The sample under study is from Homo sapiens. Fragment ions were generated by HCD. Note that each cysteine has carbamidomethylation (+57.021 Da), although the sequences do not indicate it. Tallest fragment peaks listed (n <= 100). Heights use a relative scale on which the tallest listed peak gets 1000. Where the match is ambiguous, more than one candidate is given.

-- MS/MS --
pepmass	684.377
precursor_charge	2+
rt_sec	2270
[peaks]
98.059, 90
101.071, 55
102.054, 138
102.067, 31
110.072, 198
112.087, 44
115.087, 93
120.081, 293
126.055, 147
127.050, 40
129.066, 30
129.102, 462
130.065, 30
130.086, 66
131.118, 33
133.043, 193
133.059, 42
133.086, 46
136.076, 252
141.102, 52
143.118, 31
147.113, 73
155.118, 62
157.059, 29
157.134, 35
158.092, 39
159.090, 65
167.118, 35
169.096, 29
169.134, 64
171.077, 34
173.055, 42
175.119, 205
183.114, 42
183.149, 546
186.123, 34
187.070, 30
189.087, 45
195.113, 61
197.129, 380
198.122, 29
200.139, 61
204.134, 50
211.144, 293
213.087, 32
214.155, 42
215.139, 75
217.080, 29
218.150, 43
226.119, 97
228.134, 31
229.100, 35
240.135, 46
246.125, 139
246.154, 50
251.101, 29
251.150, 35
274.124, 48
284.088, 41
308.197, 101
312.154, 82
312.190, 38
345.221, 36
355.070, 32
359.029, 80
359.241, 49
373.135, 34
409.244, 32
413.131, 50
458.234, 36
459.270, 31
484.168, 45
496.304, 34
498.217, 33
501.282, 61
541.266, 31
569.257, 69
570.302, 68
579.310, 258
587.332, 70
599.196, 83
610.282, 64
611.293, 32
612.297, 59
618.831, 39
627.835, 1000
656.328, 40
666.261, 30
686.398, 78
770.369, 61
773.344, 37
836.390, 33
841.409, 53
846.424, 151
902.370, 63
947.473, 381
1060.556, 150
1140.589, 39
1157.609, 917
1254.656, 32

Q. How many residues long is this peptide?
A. A total of 12 residues.

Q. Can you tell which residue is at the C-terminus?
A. Arginine, i.e. R.

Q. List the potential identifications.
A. IPPITCVQNGLR, near certain, 99%

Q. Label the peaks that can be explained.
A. {"101.071": "immonium Q", "112.087": "immonium R-17", "133.043": "immonium C(cam)", "158.092": "y1-17", "167.118": "int. PP-28", "175.119": "y1", "183.149": "a2", "195.113": "int. PP", "197.129": "int. IT-18", "200.139": "int. VQ-28", "211.144": "b2", "215.139": "int. IT", "228.134": "int. VQ", "308.197": "b3", "312.190": "int. PIT", "345.221": "y3", "409.244": "int. PPIT", "459.270": "y4", "570.302": "y5-17", "579.310": "y10^2", "587.332": "y5", "618.831": "y11-18^2", "627.835": "y11^2", "686.398": "y6", "846.424": "y7", "947.473": "y8", "1060.556": "y9", "1140.589": "y10-17", "1157.609": "y10", "1254.656": "y11"}